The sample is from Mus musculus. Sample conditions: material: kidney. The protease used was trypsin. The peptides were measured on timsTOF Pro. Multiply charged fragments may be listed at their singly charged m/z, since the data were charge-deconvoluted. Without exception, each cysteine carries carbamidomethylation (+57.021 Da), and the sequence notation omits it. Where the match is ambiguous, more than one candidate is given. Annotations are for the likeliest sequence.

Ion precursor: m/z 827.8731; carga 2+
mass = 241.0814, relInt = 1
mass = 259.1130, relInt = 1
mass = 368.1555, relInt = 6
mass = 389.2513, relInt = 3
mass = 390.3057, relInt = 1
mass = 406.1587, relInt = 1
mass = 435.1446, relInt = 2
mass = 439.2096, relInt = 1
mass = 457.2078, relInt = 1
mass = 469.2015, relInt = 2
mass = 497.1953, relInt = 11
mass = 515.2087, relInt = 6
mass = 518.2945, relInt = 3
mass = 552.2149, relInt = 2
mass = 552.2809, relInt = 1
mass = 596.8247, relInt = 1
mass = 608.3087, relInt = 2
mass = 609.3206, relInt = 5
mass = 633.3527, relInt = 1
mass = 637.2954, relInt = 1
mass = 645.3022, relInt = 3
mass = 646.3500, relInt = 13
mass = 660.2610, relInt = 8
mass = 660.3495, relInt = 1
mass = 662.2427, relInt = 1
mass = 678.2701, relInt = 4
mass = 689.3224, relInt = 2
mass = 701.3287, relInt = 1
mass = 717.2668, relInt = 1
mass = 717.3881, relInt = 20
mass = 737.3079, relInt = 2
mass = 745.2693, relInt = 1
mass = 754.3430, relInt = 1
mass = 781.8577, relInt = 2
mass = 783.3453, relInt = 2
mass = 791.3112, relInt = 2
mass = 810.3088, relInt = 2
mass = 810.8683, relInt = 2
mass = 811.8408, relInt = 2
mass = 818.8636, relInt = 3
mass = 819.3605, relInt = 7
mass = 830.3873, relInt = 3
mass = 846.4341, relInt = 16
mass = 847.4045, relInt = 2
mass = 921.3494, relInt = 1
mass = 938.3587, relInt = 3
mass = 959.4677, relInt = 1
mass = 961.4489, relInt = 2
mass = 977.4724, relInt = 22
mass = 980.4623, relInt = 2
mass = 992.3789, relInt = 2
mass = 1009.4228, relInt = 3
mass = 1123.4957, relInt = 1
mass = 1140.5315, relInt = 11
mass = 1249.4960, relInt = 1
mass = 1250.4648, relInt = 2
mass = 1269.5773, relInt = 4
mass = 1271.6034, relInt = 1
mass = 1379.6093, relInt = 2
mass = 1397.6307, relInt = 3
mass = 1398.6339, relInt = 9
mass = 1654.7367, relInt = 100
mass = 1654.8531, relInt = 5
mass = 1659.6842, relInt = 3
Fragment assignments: 389.2513 y2 +K[+86.0368]R; 518.2945 y3 +E; 646.3500 y4 +Q; 717.3881 y5 +A; 846.4341 y6 +E; 977.4724 y7 +M; 1140.5315 y8 +Y; 1269.5773 y9 +E; 1397.6307 y10 +Q; 515.2087 b4; 678.2701 b5 +Y; 938.3587 b7 +ME; 959.4677 y7-H2O; 1123.4957 y8-NH3; 1379.6093 y10-H2O; 754.3430 y11-H2O^2; 241.0814 b2-NH3; 368.1555 b3-H2O; 497.1953 b4-H2O; 660.2610 b5-H2O; 791.3112 b6-H2O; 992.3789 b8-NH3; 818.8636 prec-H2O^2; 819.3605 prec-NH3^2; 1654.7367 prec; 552.2149 internal QEYM
Candidate sequences:
* EQQEYMEAQEK[+86.0368]R (0.90)
PTMs: hydroxyisobutyrylation on K11; Monoisotopic mass: 1653.7304 Da; Matched intensity: 76%; Bond coverage: 9 of 11; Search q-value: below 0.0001; Stretches of unproven order: E1-Q2, K11-R12